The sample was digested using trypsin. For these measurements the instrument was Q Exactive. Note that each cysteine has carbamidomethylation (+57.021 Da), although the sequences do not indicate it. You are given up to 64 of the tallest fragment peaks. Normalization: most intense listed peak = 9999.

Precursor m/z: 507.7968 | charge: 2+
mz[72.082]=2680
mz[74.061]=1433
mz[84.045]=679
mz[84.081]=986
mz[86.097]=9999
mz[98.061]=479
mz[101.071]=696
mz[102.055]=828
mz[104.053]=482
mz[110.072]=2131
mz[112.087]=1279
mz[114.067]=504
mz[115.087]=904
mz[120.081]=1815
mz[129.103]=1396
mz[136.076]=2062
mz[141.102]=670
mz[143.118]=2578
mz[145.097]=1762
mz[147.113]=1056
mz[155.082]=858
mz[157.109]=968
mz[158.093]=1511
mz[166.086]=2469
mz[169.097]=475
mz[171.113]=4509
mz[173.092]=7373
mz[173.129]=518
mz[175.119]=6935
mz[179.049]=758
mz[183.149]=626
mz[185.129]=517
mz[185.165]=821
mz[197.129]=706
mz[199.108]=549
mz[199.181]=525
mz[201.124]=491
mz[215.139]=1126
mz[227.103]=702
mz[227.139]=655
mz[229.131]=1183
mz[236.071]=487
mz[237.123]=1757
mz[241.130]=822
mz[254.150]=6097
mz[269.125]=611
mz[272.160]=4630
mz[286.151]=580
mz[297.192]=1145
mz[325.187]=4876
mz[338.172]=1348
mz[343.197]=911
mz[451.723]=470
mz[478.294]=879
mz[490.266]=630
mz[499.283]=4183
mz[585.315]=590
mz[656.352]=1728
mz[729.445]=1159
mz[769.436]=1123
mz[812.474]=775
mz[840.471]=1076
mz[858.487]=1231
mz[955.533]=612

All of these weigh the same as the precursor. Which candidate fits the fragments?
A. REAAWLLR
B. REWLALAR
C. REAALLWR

REWLALAR, choice B. A count of matched b and y ions gives 5 for A, 8 for B and 5 for C.

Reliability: very high
Peaks accounted for: 175.119 (y1), 729.445 (y6), 858.487 (y7), 286.151 (b2), 585.315 (b4), 656.352 (b5), 769.436 (b6), 840.471 (b7), 157.109 (y1-H2O), 158.093 (y1-NH3), 229.131 (y2-NH3), 269.125 (b2-NH3), 812.474 (a7), 499.283 (p-NH3^2), 84.045 (immonium E-H2O), 86.097 (immonium L/I), 102.055 (immonium E), 112.087 (immonium R-NH3)